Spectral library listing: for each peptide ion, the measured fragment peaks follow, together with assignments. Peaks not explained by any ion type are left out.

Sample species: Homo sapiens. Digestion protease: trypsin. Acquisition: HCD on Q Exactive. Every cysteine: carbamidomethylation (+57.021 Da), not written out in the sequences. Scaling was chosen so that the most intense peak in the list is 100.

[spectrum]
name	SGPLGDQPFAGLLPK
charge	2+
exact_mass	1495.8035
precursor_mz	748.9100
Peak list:
(244.165, 100%) y(2)
(842.515, 91%) y(8)
(1142.616, 64%) y(11)
(242.114, 59%) b(3)
(357.250, 33%) y(3)
(599.350, 33%) internal PFAGLL
(383.192, 28%) internal PLGD
(486.269, 28%) internal PFAGL
(953.542, 23%) y(9)-NH3
(211.144, 21%) internal PL
(970.569, 20%) y(9)
(226.155, 19%) y(2)-H2O
(1255.687, 18%) y(12)
(1085.602, 15%) y(10)
(527.354, 15%) y(5)
(676.875, 14%) y(13)²⁺
(637.294, 14%) b(7)-H2O
(598.390, 14%) y(6)
(373.187, 12%) internal QPF
(412.219, 11%) b(5)
Confidence: 99%

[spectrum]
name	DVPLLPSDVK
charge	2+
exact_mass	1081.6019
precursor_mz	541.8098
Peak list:
(545.293, 100%) y(5)
(211.144, 70%) internal PL
(658.376, 66%) y(6)
(246.181, 35%) y(2)
(434.760, 35%) y(8)²⁺
(868.514, 33%) y(8)
(771.460, 29%) y(7)
(324.228, 26%) internal PLL
(300.119, 19%) internal PSD
(399.187, 17%) internal PSDV
(623.340, 15%) internal PLLPSD
(413.202, 10%) internal LPSD
(215.103, 7%) b(2)
(527.284, 6%) y(5)-H2O
(312.155, 5%) b(3)
(640.365, 4%) y(6)-H2O
(228.171, 4%) y(2)-H2O
(448.240, 4%) y(4)
(722.403, 3%) b(7)
(361.208, 3%) y(3)
(282.108, 3%) internal PSD-H2O
(694.416, 2%) a(7)
(294.144, 2%) b(3)-H2O
Confidence: 99%

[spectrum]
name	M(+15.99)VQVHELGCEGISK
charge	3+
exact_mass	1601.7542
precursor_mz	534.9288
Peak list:
(750.344, 100%) y(7)
(234.145, 85%) y(2)
(219.116, 77%) a(2)
(863.430, 56%) y(8)
(992.473, 46%) y(9)
(404.249, 41%) y(4)
(513.593, 40%) prec-CH4SO³⁺
(670.317, 34%) y(12)-NH3²⁺
(565.267, 28%) y(10)²⁺
(533.295, 25%) y(5)
(216.134, 22%) y(2)-H2O
(1129.527, 21%) y(10)
Confidence: 99%

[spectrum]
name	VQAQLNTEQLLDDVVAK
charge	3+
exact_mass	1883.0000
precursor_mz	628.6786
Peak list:
(759.423, 100%) y(7)
(646.339, 86%) y(6)
(228.135, 80%) b(2)
(872.506, 54%) y(8)
(427.228, 43%) b(4)
(1000.557, 42%) y(9)
(317.219, 37%) y(3)
(983.532, 36%) y(9)-NH3
(218.149, 33%) y(2)
(531.310, 32%) y(5)
(211.108, 30%) b(2)-NH3
(201.123, 29%) y(2)-NH3
(540.316, 28%) b(5)
(491.779, 25%) y(9)-H2O²⁺
(737.397, 22%) b(7)-H2O
(200.139, 22%) a(2)
(1012.495, 21%) b(9)
(231.097, 17%) internal TE
(637.329, 17%) b(6)-NH3
(330.131, 16%) internal DDV
(200.103, 15%) internal QA
(328.160, 13%) internal QAQ
Confidence: 99%